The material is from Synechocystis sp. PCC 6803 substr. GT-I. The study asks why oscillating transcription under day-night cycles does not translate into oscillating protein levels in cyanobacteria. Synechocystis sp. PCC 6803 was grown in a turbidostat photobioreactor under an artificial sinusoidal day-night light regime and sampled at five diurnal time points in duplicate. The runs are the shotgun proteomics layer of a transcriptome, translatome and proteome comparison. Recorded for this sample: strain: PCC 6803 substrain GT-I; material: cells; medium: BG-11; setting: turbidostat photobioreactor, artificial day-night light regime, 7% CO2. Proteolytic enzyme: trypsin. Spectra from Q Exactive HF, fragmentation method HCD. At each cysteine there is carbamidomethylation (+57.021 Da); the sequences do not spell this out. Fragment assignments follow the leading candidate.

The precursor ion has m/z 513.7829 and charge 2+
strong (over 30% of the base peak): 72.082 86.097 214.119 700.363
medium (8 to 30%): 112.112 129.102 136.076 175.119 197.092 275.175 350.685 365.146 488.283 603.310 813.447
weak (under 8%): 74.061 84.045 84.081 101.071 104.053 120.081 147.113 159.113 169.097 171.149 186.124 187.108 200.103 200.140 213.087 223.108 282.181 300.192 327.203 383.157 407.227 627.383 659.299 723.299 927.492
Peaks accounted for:
175.119 → y1 +R
488.283 → y4 +LAE
603.310 → y5 +D
700.363 → y6 +P
350.685 → y6²⁺
813.447 → y7 +L
407.227 → y7²⁺
927.492 → y8 +N
214.119 → b2 +VN
327.203 → b3 +L
197.092 → b2-NH3
186.124 → a2
213.087 → int(PD)
72.082 → imm V
84.045 → imm E-H2O
86.097 → imm L/I
Candidate sequences:
* VNLPDLAER, 0.99
Formula: C44H75N13O15; Calculated monoisotopic mass: 1025.5506 Da; Precursor error: +0.7 ppm; Explained intensity: 71%; Backbone bonds with an ion: 6 of 8; Neutral mass: 1025.551 Da